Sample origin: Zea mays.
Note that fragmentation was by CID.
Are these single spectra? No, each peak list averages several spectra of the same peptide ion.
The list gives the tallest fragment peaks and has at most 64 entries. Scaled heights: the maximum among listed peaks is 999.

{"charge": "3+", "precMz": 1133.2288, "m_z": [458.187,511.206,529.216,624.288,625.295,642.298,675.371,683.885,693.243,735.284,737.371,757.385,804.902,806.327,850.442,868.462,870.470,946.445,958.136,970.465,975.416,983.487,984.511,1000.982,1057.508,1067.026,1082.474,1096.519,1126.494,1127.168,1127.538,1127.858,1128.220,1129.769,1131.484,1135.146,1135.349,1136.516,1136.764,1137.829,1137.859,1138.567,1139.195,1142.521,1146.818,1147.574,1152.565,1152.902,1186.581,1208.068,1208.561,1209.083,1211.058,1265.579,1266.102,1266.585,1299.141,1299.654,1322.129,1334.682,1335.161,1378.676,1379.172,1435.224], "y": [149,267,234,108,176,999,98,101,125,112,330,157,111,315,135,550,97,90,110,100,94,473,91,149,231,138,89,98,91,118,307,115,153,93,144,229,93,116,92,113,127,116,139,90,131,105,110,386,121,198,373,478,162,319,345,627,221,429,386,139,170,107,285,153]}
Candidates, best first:
#1 EVGGDALIIDPSVMITPNVETEFDGEKPEPAK - 0.90
Chemical formula: C149H237N35O53S
Share of listed intensity explained: 46%
Residues the ladder does not order: E1-D5, P11-M14, I15-F23, D24-K32
Labelled peaks:
ion	m/z
b5	458.187
b6-H2O	511.206
b6	529.216
b7-H2O	624.288
b7	642.298
b8-H2O	737.371
b9-H2O	850.442
b9	868.462
y9	970.465
b10	983.487
y18++	1000.982
y19-H2O++	1057.508
prec-NH3+++	1127.538
prec-NH3+++ isotope	1127.858
y22++	1208.068
y22++ isotope	1208.561
y23++	1265.579
y24++	1322.129
y25++	1378.676
y25++ isotope	1379.172
y26++	1435.224